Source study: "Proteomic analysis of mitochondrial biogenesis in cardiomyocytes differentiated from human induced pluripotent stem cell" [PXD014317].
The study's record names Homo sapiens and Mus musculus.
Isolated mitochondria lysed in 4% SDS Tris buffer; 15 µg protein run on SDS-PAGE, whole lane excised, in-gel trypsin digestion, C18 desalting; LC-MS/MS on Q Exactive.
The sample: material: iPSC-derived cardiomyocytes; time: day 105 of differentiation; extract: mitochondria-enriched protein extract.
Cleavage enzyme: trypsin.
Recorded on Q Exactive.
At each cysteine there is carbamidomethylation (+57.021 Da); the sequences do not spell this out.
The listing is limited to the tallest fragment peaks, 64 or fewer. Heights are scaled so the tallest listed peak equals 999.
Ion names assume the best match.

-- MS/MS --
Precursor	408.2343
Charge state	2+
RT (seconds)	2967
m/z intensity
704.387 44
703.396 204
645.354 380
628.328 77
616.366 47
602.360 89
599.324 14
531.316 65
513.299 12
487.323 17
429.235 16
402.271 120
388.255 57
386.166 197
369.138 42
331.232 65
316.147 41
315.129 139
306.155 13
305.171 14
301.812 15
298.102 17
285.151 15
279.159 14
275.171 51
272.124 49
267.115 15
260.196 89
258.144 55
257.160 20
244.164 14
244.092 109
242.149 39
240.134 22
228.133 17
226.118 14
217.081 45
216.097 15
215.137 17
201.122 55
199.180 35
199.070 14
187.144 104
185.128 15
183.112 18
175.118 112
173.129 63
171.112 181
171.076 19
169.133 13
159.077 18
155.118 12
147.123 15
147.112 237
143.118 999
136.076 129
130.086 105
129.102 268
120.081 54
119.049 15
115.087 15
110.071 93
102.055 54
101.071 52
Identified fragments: 147.11 = y1 +K; 260.20 = y2 +I; 331.23 = y3 +A; 402.27 = y4 +A; 531.32 = y5 +E; 645.35 = y6 +N; 171.11 = b2 +GL; 129.10 = y1-18; 130.09 = y1-17; 513.30 = y5-18; 628.33 = y6-17; 143.12 = a2; 257.16 = a3; 185.13 = int(AI); 216.10 = int(NE-28); 228.13 = int(LN); 244.09 = int(NE); 272.12 = int(EAA); 315.13 = int(NEA); 386.17 = int(NEAA); 102.06 = immonium E
Suggested sequence: GLNEAAIK
Match confidence: secure, 99%
Modified residues: none
Calculated monoisotopic mass: 814.4549 Da
Explained intensity: 64%
Species: Homo sapiens
Precursor neutral mass: 814.454 Da
Residues whose order the peaks leave open: G1-L2